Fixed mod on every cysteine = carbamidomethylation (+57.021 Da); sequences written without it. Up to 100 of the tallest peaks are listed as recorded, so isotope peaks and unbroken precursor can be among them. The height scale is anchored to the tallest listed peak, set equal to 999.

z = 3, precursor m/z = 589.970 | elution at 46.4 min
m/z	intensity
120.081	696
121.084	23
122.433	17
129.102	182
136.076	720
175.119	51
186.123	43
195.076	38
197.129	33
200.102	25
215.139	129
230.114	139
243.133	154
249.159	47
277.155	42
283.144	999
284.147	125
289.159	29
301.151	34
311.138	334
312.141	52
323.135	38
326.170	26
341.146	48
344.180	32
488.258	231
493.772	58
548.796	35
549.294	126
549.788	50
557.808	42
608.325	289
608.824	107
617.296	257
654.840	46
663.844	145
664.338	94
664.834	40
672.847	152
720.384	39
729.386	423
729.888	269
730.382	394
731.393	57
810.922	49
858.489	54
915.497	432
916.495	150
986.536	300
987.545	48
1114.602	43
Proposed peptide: FYLETQAGKLEAQNR (very strong)
Elemental formula: C78H122N22O25
Theoretical neutral mass: 1766.8951 Da
Cleavages seen: 12 of 14
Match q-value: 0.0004
From protein: Citron Rho-interacting kinase (CIT, O14578)
Organism: Homo sapiens
Peaks accounted for:
120.081: imm F
121.084: imm F isotope
136.076: imm Y
175.119: y1+
186.123: internal GK
200.102: internal QA
215.139: internal LE-CO
230.114: internal TQ
243.133: internal LE
249.159: internal YL-CO
277.155: internal YL
283.144: a2+
284.147: a2+ isotope
289.159: y2+
301.151: internal TQA
311.138: b2+
312.141: b2+ isotope
326.170: internal LET-H2O
344.180: internal LET
488.258: y4+
493.772: y9++
548.796: y10-H2O++
549.294: y10-NH3++
557.808: y10++
608.325: y11++
608.824: y11++ isotope
617.296: y5+
663.844: y12-H2O++
672.847: y12++
720.384: y13-H2O++
729.386: y13++
729.888: y13++ isotope
810.922: y14++
858.489: y7+
915.497: y8+
916.495: y8+ isotope
986.536: y9+
987.545: y9+ isotope
1114.602: y10+

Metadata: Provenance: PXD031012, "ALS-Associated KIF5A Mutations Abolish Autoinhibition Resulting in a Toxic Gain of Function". Sample source (organism): Homo sapiens. The sample: strain: SK-N-AS; material: cell lysate; treatment: anti-V5 immunoprecipitation; time: 24 h after transfection; extract: V5 immunoprecipitate eluate; method: nanoLC C18, positive mode, DDA, Q Exactive. Proteins were subjected to digestion with trypsin.